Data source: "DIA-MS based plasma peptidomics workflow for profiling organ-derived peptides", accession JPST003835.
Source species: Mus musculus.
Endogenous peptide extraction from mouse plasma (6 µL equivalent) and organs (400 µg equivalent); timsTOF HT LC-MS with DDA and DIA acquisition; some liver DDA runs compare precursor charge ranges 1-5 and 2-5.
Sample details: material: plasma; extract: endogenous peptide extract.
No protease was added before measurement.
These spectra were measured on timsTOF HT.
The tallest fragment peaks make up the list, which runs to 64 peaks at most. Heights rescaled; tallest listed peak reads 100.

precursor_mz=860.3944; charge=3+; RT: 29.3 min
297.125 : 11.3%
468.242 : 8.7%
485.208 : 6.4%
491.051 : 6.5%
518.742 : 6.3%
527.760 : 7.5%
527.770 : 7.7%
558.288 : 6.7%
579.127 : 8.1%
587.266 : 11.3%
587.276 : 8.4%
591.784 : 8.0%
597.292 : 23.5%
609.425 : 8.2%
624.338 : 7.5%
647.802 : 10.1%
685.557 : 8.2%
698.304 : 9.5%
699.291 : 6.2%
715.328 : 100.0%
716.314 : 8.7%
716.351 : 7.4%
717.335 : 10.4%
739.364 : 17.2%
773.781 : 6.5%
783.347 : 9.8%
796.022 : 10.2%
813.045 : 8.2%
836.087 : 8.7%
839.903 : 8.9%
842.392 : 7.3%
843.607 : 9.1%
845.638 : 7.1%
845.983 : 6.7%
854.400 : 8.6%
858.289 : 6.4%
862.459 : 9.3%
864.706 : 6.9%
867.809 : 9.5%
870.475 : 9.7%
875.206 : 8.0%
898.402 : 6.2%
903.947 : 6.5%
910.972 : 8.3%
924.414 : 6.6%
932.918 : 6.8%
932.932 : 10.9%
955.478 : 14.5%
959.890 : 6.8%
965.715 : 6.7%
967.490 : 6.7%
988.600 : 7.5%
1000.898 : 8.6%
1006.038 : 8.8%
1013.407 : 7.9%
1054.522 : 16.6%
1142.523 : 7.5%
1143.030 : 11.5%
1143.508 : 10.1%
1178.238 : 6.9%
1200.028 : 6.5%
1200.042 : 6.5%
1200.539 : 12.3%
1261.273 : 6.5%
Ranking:
1. [+42.0106]-TEKDAQPQLEEADDDLDSKLNY | 0.90
Chemical formula: C108H167N27O46
Explained intensity: 39%
Bonds covered: 7 of 21
Measured neutral mass: 2578.161 Da
Stretches of unproven order: T1-A5, P7-E10, E11-D14, D15-L16, S18-L20, N21-Y22
What each peak is: 624.338 [y5], 739.364 [y6], 967.490 [y8], 932.932 [y16^2], 587.266 [b5], 715.328 [b6], 591.784 [b10^2], 1142.523 [b20^2], 924.414 [y16-NH3^2], 698.304 [b6-NH3], 518.742 [b9-NH3^2], 647.802 [b11-NH3^2], 1013.407 [b18-NH3^2], 854.400 [p-H2O^3], 597.292 [int(PQLEE)], 1143.030 [b20^2 iso1]